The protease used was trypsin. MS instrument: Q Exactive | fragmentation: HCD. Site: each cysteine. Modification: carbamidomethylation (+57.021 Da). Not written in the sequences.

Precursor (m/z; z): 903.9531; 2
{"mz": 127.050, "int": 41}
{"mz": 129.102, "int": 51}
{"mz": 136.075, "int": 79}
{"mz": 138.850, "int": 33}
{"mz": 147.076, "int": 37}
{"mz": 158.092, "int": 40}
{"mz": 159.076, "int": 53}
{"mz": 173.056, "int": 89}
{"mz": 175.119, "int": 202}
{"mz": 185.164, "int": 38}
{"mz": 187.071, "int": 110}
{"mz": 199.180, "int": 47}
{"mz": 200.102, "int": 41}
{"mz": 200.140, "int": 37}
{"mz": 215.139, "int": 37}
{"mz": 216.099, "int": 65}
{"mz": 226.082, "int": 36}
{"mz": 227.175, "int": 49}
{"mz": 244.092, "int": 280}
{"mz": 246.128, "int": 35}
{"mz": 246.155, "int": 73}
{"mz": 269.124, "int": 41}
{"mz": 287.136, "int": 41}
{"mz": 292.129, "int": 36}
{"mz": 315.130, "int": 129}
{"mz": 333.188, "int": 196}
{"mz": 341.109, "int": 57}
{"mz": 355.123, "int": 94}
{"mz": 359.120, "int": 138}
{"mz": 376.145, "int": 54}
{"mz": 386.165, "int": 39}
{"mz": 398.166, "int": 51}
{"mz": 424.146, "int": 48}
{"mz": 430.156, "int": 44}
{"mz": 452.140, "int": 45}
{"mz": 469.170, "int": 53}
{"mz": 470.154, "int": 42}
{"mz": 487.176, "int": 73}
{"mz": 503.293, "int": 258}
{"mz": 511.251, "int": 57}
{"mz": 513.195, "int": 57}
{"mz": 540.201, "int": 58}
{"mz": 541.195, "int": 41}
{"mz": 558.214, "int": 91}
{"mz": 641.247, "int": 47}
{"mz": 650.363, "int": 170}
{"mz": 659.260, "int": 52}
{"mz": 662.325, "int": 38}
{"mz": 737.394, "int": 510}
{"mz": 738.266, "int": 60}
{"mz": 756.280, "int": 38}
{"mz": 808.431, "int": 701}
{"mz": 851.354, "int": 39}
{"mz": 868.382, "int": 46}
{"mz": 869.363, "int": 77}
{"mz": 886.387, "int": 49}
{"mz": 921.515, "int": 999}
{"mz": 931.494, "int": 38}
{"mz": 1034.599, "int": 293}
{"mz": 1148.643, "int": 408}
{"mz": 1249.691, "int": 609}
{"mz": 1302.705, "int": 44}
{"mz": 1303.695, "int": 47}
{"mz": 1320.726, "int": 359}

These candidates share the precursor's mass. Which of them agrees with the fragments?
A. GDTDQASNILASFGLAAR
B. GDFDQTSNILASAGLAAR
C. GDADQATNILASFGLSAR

Option C.

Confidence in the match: confident, 99%
Explained peaks:
* 921.52 = y9
* 808.43 = y8
* 1249.69 = y12
* 737.39 = y7
* 1148.64 = y11
* 1320.73 = y13
* 1034.60 = y10
* 244.09 = b3
* 503.29 = y5
* 175.12 = y1
* 333.19 = y3
* 650.36 = y6
* 359.12 = b4
* 315.13 = int. ADQ
* 187.07 = int. DA
* 558.21 = b6
* 173.06 = b2
* 869.36 = b9-NH3
* 487.18 = b5
* 246.16 = y2
* 216.10 = a3
* 540.20 = b6-H2O
* 341.11 = b4-H2O
* 469.17 = b5-H2O
* 159.08 = int. AS
* 659.26 = b7
* 227.18 = int. IL
* 886.39 = b9
* 1303.70 = y13-NH3
* 199.18 = int. IL-CO
* 641.25 = b7-H2O
* 868.38 = b9-H2O
* 430.16 = int. DADQ
* 1302.71 = y13-H2O
* 470.15 = b5-NH3
* 200.10 = int. QA
* 287.14 = int. ATN
* 269.12 = int. ATN-H2O
* 158.09 = y1-NH3
* 386.17 = int. ADQA
* 756.28 = b8-NH3
* 292.13 = int. SFG
* 226.08 = b3-H2O